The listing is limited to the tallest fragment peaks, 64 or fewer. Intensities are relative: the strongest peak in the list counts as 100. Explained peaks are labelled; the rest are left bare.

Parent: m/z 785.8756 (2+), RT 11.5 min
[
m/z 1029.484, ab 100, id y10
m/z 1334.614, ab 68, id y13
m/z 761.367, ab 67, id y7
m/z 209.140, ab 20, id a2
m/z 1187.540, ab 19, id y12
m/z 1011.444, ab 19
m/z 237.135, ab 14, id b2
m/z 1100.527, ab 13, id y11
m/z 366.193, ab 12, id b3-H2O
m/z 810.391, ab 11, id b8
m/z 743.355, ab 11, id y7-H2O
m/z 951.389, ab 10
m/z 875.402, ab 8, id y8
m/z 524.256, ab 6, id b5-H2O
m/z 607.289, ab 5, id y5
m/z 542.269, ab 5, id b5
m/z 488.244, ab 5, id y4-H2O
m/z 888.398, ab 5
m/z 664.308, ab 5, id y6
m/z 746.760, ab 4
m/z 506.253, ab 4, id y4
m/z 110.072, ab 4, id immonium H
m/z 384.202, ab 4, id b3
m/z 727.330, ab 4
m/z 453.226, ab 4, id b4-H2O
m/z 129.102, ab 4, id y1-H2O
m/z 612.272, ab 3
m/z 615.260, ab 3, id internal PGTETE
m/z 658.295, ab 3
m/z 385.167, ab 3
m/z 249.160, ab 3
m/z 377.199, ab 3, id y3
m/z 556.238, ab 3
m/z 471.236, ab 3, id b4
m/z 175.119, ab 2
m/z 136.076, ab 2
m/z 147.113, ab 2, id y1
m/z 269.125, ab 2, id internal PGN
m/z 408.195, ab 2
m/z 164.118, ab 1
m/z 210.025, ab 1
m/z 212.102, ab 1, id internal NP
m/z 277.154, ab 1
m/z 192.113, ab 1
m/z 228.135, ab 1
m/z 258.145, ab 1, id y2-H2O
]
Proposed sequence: HVFSAPGNPGTETEK
Reliability: 0.99
Calculated mass: 1569.7423 Da | Matched intensity: 85% | Cleavages seen: 11 of 14 | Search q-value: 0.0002 | From protein: phosphoribosylamine--glycine ligase (PPAR00522_LOCUS16415, A0A7S0VGP5) | Position in protein: 68-82 | Order not shown by the fragments: H1-V2, P6-G7, T13-E14

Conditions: Sampled organism(s): Polytomella sp. SAG 198.80. Sample details: strain: SAG 198.80; material: cells; medium: HBP medium with butyrate (1 gC/L); time: exponential growth phase. The enzyme used for digestion was trypsin. Measurements were performed with Q Exactive HF as the instrument.